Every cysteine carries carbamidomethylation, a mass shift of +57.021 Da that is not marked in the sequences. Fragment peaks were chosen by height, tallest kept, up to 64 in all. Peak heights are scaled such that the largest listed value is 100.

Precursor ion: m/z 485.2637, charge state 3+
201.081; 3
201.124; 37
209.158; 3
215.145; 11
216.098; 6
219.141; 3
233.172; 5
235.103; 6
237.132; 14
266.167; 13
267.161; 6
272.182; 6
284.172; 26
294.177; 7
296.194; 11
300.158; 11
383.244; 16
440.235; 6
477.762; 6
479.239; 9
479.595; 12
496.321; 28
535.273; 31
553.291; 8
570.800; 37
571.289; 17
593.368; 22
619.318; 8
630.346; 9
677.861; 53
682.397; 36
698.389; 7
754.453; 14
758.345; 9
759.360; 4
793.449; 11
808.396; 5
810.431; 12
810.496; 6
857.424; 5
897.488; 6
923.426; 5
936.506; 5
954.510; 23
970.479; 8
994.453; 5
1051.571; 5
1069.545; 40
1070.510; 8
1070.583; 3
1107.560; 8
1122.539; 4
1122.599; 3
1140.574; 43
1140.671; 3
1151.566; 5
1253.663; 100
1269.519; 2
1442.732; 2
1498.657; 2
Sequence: VTLADGSQWLVHK (firm, 99%)
Modified residues: none
Chemical formula: C66H104N18O19
Calculated mass: 1452.7725 Da
Mass error: -2.2 ppm
Share of listed intensity explained: 66%
Source protein: Uncharacterized protein (A0A8C7NFP6)
Measured neutral mass: 1452.769 Da
Residues the ladder does not order: S7-Q8, H12-K13
Annotation:
1253.663	y11
677.861	y12²⁺
1140.574	y10
1069.545	y9
201.124	b2
570.800	y10²⁺
682.397	y5
535.273	y9²⁺
496.321	y4
284.172	y2
954.510	y8
383.244	y3
479.595	precursor-NH3³⁺
296.194	b3-H2O
300.158	int(LAD)
793.449	y6-NH3
216.098	int(SQ)
477.762	y8²⁺
897.488	y7
936.506	y8-H2O

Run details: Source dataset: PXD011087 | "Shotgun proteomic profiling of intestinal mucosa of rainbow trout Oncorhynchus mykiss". Organism(s): Oncorhynchus mykiss. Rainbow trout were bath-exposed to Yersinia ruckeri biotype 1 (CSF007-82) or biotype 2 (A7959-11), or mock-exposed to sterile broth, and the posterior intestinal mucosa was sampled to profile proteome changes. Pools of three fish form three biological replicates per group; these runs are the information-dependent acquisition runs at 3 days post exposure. The sample: material: posterior intestinal mucosa; treatment: Yersinia ruckeri biotype 2 (A7959-11) bath exposure; time: 3 days post exposure; extract: FASP tryptic digest. Protein digestion was performed with trypsin. What were the spectra measured on? TripleTOF 5600.